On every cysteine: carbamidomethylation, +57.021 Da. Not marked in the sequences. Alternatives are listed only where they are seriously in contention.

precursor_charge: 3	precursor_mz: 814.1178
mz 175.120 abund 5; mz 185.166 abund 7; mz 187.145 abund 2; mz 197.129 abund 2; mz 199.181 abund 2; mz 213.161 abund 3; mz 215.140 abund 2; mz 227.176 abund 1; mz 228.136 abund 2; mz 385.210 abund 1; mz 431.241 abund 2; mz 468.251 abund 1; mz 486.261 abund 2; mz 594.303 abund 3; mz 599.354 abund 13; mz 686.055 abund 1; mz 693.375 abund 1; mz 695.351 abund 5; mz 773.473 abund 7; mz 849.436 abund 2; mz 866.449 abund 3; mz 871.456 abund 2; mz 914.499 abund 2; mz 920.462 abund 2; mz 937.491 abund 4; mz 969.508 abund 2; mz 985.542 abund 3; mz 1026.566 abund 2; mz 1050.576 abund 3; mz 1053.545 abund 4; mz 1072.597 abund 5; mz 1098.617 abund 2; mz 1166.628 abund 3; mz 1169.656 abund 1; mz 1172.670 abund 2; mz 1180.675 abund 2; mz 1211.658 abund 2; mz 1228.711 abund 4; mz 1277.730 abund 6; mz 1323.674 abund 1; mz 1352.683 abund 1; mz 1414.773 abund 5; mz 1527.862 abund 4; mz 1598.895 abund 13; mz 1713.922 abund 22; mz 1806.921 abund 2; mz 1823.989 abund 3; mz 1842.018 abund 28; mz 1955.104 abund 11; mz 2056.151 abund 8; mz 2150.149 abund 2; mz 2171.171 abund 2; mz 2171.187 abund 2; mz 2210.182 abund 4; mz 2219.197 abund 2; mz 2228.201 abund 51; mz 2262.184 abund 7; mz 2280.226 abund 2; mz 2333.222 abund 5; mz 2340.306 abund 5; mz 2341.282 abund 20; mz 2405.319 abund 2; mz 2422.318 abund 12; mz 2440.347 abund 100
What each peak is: y1 +R = 175.120 | y6 = 773.473 | y10 = 1228.711 | y12 +GE = 1414.773 | y13 +L = 1527.862 | y14 +A = 1598.895 | y15 +D = 1713.922 | y16 +K = 1842.018 | y17 +I = 1955.104 | y18 +T = 2056.151 | y19 +D = 2171.171 | y20 +G = 2228.201 | y21 +L = 2341.282 | b2 +VL = 213.161 | b4 +GD = 385.210 | b5 +T = 486.261 | b17 = 1823.989 | b19(2+) +VE = 1026.566 | y5-H2O = 599.354 | y20-H2O = 2210.182 | b5-H2O = 468.251 | a2 = 185.166 | precursor = 2440.347 | int(TI-CO) = 187.145 | int(TI-H2O) = 197.129 | int(IL-CO) = 199.181 | int(TI) = 215.140 | int(IL) = 227.176 | int(NI) = 228.136
Call: VLGDTIKDALGENILDRVETIR, high
Chemical formula: C105H182N30O36
Calculated monoisotopic mass: 2439.3333 Da
Explained intensity: 76%
From protein: Phosphoenolpyruvate carboxylase (ppc, A0AAW6NL08)
Species: Enterobacter cloacae
Precursor neutral mass: 2439.332 Da

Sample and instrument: The biological material was derived from Enterobacter cloacae. Sample details: strain: ATCC 23355; material: cell lysate; extract: streptavidin enrichment of click-labelled proteins. enzyme=trypsin. Tandem mass spectra were obtained on Q Exactive Plus. The software merged each recognised isotope cluster into one peak at charge 1.